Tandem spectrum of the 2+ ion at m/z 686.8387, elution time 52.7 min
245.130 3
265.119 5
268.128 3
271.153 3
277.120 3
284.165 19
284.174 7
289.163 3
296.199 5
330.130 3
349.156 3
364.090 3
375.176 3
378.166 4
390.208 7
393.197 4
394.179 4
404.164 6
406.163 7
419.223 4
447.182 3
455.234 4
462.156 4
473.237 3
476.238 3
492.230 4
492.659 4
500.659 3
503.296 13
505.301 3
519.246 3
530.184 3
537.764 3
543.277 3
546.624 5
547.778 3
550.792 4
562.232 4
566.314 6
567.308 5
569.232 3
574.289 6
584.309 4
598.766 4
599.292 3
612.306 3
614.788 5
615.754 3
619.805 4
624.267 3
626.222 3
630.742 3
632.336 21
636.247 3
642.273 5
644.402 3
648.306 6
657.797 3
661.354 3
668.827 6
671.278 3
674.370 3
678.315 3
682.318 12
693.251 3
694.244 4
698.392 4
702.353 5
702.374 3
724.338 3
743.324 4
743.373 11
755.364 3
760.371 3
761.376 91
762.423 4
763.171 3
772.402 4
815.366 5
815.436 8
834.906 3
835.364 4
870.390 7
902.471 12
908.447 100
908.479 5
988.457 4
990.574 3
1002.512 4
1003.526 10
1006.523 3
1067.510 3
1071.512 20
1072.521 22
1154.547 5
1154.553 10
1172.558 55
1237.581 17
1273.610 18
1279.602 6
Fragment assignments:
y3 +QSR	390.208
y4 +L	503.296
y5 +E	632.336
y6 +E	761.376
y7 +F	908.447
y8 +Y	1071.512
y9 +T	1172.558
y10 +T	1273.610
b5	612.306
b7 +EE	870.390
y6-H2O	743.373
y9-H2O	1154.547
b3-H2O	284.165
a5	584.309
internal-TY	265.119
internal-FE	277.120
internal-FEE	406.163
internal-FEEL	519.246
y8 isotope	1072.521
Putative IDs:
  VTTYFEELQSR: 99%
Mods: none
Elemental formula: C61H93N15O21
Calculated monoisotopic mass: 1371.6670 Da
Precursor mass error: -3.1 ppm
Share of listed intensity explained: 55%
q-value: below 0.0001
Precursor neutral mass: 1371.663 Da
Stretches of unproven order: Q9-R11

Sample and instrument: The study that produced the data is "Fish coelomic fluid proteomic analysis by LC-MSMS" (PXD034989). The proteins underwent trypsin digestion. Data acquired on timsTOF Pro.